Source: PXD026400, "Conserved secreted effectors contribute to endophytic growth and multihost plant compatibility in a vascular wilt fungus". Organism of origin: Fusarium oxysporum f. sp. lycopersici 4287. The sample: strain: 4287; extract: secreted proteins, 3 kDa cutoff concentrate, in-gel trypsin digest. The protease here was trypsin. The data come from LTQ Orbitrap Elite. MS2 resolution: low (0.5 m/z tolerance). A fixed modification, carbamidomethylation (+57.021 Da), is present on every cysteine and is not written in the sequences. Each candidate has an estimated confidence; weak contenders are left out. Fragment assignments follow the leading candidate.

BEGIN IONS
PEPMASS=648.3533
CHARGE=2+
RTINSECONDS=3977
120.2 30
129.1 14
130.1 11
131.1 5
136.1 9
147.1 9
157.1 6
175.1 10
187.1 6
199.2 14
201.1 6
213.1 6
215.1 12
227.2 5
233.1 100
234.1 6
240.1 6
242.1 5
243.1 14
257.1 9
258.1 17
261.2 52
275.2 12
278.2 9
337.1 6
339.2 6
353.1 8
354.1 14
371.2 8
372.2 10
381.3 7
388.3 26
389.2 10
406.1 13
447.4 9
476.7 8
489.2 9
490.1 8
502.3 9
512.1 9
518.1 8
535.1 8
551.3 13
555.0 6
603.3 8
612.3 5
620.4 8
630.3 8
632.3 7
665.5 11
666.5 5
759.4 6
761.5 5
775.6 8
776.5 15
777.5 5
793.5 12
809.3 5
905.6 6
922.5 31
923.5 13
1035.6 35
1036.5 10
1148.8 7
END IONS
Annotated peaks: {"y1 +K": 147.1, "y2 +Q": 275.2, "y3 +L": 388.3, "y4 +Y": 551.3, "y5 +N": 665.5, "y6 +Q": 793.5, "y7 +E": 922.5, "y8 +I": 1035.6, "y9 +L": 1148.8, "b2 +FL": 261.2, "y1-H2O": 129.1, "y2-H2O": 257.1, "y2-NH3": 258.1, "y3-NH3": 371.2, "y6-NH3": 776.5, "y7-NH3": 905.6, "b2-H2O": 243.1, "a2": 233.1, "imm(Y)": 136.1, "y5 iso1": 666.5, "y6-NH3 iso1": 777.5, "y7 iso1": 923.5, "y8 iso1": 1036.5}
Matches:
* FLIEQNYLQK (near certain)
PTMs: none
Chemical formula: C61H94N14O17
Calculated mass: 1294.6921 Da
Error: -0.1 ppm
Matched intensity: 56%
Bonds covered: 9 of 9
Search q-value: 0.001
Measured neutral mass: 1294.692 Da
Residues whose order the peaks leave open: none